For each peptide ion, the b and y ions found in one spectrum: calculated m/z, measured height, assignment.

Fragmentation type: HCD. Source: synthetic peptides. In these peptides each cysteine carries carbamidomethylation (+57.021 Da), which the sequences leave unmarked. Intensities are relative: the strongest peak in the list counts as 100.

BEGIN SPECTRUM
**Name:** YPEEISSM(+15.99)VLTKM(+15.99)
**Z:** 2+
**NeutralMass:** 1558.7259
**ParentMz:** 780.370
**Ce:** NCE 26
   ProductMz     I(rel) %   assignment
======================================
     698.839          100        y12++
     928.448           64           y8
     294.148           55           y2
     395.196           55           y3
     519.209           36           b4
     632.293           36           b5
     261.123           27           b2
    1041.532           27           y9
    1299.617           27          y11
     166.053           18           y1
     390.166           18           b3
     508.280           18           y4
    1052.460           18           b9
    1165.545           18          b10
    1170.574           18          y10
     841.416            9           y7
    1266.592            9          b11
END SPECTRUM

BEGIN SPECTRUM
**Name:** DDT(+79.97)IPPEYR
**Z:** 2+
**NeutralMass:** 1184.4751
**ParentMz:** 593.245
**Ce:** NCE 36
   ProductMz     I(rel) %   assignment
======================================
     661.330          100           y5
     331.169           19         y5++
     564.278           18           y4
     338.182           17           y2
     412.075           10           b3
     175.119            8           y1
     774.414            6           y6
     231.061            4           b2
     282.642            3         y4++
     467.225            2           y3
END SPECTRUM

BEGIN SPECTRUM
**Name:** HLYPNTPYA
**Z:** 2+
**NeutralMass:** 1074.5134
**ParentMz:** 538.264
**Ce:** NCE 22
   ProductMz     I(rel) %   assignment
======================================
     726.357          100           b6
     350.171           80           y3
     412.208           20         b7++
     363.682           14         b6++
     414.214           14           b3
     625.309            9           b5
     251.150            7           b2
     986.473            7           b8
     451.219            6           y4
     662.314            6           y6
     253.118            5           y2
END SPECTRUM

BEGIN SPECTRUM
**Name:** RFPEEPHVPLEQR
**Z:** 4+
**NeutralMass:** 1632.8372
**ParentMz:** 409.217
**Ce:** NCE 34
   ProductMz     I(rel) %   assignment
======================================
     447.217          100         b7++
     304.177           61           b2
     175.119           53           y1
     303.178           47           y2
     432.220           47           y3
     659.315           47           b5
     642.357           43           y5
     530.272           28           b4
     756.367           28           b6
     496.751           24         b8++
     201.118           20         b3++
     741.425           12           y6
     893.426           12           b7
     992.495            4           b8
     330.161            3         b5++
     401.230            3           b3
END SPECTRUM